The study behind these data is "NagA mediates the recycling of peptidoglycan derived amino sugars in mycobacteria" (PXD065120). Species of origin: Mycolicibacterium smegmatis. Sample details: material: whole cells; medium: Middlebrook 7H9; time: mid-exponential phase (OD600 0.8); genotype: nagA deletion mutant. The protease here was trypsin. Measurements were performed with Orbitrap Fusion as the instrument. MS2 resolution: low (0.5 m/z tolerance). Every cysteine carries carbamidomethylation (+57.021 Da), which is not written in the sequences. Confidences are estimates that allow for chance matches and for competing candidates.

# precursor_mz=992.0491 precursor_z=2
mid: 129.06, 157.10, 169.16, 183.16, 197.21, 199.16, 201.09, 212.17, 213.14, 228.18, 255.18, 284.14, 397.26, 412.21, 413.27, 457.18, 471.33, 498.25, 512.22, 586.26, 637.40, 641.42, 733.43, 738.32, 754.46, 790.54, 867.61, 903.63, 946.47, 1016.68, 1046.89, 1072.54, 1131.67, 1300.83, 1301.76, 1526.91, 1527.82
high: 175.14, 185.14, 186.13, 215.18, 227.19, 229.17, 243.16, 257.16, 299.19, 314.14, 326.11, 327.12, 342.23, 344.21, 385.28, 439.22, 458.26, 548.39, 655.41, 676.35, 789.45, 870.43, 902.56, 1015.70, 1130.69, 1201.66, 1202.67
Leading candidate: AGGALSPEVADLLLQYPLR
Probability: 0.80
Lower-ranked matches: AGGASLPEVADLLLQYPLR - 0.15
The order of two neighbouring residues is in doubt.
Precursor neutral mass: 1982.084 Da
What each peak is, taking the likeliest candidate: a4 = 229.17, a5 = 342.23, b4 = 257.16, b3 = 186.13, y3 = 385.28, y4 = 548.39, y6 = 789.45, y7 = 902.56, y10 = 1201.66, y1 = 175.14, y9 = 1130.69, b6-18 = 439.22, y8 = 1015.70, y10 M+1 = 1202.67, y5 = 676.35, a8 = 655.41, b6 = 457.18, y1-18 = 157.10, y9 M+1 = 1131.67, y11 = 1300.83, y6 M+1 = 790.54, y11 M+1 = 1301.76, y13 M+1 = 1527.82, y13 = 1526.91, a9 = 754.46, y8 M+1 = 1016.68, b2 = 129.06, y7 M+1 = 903.63